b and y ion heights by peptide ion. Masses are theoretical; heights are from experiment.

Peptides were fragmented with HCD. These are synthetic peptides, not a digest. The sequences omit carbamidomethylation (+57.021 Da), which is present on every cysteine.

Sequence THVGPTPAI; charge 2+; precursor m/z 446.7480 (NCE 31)
132.102 47 y1
203.139 10 y2
239.114 62 b2
246.632 1 b5^2+
297.156 6 b6^2+
300.192 60 y3
338.182 65 b3
345.682 7 b7^2+
381.201 2 b8^2+
395.204 27 b4
492.257 6 b5
593.304 100 b6
690.357 1 b7
761.394 35 b8

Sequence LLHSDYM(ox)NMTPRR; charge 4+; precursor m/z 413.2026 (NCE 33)
175.119 100 y1
214.640 20 y3^2+
227.175 2 b2
265.164 14 y4^2+
283.650 12 b5^2+
330.684 13 y5^2+
331.220 2 y2
364.234 16 b3
387.706 54 y6^2+
428.273 25 y3
451.266 7 b4
461.223 64 y7^2+
475.212 41 y11^3+
512.906 7 y12^3+
529.320 11 y4
542.755 28 y8^2+
566.293 55 b5
600.268 9 y9^2+
643.784 66 y10^2+
712.314 5 y11^2+
729.357 28 b6

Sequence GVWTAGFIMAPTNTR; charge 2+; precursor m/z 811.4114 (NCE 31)
157.097 4 b2
175.119 7 y1
276.167 4 y2
343.176 15 b3
390.210 2 y3
444.224 15 b4
491.257 2 y4
515.261 10 b5
572.283 10 b6
588.310 73 y5
659.347 62 y6
719.351 11 b7
733.366 2 y13^2+
790.388 100 y7
832.435 5 b8
903.472 62 y8
1034.513 2 b10
1050.540 25 y9
1107.562 93 y10
1178.599 43 y11
1279.646 24 y12
1465.726 2 y13

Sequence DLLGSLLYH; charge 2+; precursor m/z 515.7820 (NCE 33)
156.077 86 y1
229.118 100 b2
319.140 91 y2
342.202 6 b3
399.224 2 b4
432.224 25 y3
545.308 9 y4
632.340 18 y5
689.362 96 y6
802.446 55 y7

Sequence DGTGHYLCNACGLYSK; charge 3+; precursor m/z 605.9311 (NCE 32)
147.113 43 y1
173.056 11 b2
199.108 11 y3^2+
234.145 51 y2
274.103 6 b3
364.176 14 y6^2+
372.669 6 b7^2+
397.208 58 y3
452.685 6 b8^2+
468.184 11 b5
510.292 11 y4
536.731 5 y9^2+
545.225 20 b10^2+
567.314 90 y5
631.247 29 b6
727.344 100 y6
744.331 44 b7
798.381 39 y7
904.362 26 b8
912.424 20 y8
1018.405 13 b9
1072.455 13 y9
1089.442 13 b10

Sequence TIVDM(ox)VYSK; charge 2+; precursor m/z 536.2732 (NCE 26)
147.113 2 y1
215.139 34 b2
234.145 4 y2
314.207 3 b3
397.208 5 y3
429.207 6 y7^2+
485.749 2 y8^2+
496.277 2 y4
643.312 5 y5
758.339 20 y6
857.407 100 y7
970.491 1 y8